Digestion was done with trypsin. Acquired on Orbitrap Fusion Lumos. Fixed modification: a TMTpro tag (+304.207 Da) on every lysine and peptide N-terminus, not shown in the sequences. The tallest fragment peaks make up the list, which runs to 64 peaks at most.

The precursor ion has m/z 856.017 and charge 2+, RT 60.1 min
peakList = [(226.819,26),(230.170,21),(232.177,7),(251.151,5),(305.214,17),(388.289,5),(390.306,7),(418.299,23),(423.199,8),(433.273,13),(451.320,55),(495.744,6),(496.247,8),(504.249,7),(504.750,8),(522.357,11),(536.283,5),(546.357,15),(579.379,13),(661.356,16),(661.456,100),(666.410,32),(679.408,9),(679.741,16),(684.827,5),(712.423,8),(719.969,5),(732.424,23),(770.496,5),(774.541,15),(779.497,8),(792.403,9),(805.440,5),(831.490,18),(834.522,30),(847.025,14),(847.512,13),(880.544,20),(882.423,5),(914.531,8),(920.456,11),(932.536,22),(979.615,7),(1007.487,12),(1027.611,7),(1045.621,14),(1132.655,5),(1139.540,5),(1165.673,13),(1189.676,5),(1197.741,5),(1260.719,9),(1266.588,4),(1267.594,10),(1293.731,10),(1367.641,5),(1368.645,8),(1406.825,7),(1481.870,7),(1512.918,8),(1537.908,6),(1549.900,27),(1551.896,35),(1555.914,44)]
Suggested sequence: LQGEVTISGAK
Confidence: very high, 99%
PTMs: only the fixed ones; Formula: C63[13C]14H133N15[15N]4O23; Calculated monoisotopic mass: 1710.0173 Da; Explained intensity: 38%; Cleavages seen: 9 of 10; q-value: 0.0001; Precursor neutral mass: 1710.019 Da; Stretches of unproven order: G3-E4
Peak assignments:
- y1, 451.320
- y2, 522.357
- y3, 579.379
- y4, 666.410
- y5, 779.497
- y6, 880.544
- y7, 979.615
- y9, 1165.673
- y10, 1293.731
- b1, 418.299
- b2, 546.357
- b4, 732.424
- b5, 831.490
- b6, 932.536
- b7, 1045.621
- b8, 1132.655
- b9, 1189.676
- b10, 1260.719
- b6-18, 914.531
- b7-18, 1027.611
- a1, 390.306
- intact tag, 305.214
Likely also present: QGGGGMQSMQTPTSHLPIK (3+, m/z 855.12): b5 661.356, y3 661.456, y4 774.541, b6 792.403, b7 920.456, b8 1007.487, b10 1266.588, b11 1367.641